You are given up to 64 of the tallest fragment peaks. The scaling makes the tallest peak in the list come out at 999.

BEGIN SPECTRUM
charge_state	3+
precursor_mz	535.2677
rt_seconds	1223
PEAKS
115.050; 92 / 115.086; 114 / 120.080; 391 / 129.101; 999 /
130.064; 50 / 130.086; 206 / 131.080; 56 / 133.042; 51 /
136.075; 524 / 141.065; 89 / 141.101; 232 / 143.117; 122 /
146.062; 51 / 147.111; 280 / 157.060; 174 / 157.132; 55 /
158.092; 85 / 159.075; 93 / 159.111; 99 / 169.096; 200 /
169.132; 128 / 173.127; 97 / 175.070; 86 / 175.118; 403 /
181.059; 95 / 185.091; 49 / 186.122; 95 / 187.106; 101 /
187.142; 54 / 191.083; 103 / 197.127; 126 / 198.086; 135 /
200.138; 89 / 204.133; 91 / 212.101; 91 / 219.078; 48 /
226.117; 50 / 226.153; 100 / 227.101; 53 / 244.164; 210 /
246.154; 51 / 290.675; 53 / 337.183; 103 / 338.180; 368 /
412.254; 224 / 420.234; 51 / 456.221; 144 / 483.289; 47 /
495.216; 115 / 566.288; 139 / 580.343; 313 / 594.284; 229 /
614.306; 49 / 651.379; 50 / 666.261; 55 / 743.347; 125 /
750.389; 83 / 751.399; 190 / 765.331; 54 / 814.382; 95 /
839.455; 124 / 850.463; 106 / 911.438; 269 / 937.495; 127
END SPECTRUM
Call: VPPENGVPAEAC(cam)HVK [firm, 99%]
Modifications: carbamidomethylation on C12 | Monoisotopic mass: 1602.7824 Da | Explained intensity: 30% | Bond coverage: 7 of 14 | Protein match: Guanine nucleotide-binding protein subunit beta-like protein (PTTT1_LOCUS50579, A0A8J9XCL5) | Residues: 231-245 | Stretches of unproven order: V1-P2, P3-G6, A11-V14
Matched peaks:
  147.111 y1
  614.306 y5
  743.347 y6
  814.382 y7
  911.438 y8
  456.221 y8²⁺
  197.127 b2
  594.284 b6
  129.101 y1-H2O
  130.086 y1-NH3
  169.132 a2
  566.288 a6
  133.042 C(cam) immonium
Likely co-fragmented peptide: KPKEDVAALAPAPAPK, charge 3, m/z 534.98; its peaks: b2 226.153, y2 244.164, y4 412.254, b4 483.289, y6 580.343, y7 651.379, b8 839.455

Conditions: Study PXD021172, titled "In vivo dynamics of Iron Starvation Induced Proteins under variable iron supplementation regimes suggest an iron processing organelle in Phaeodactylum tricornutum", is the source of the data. Sample organism: Phaeodactylum tricornutum. Conditions of this sample: material: cells. enzyme=trypsin. The mass spectrometer was Q Exactive Plus.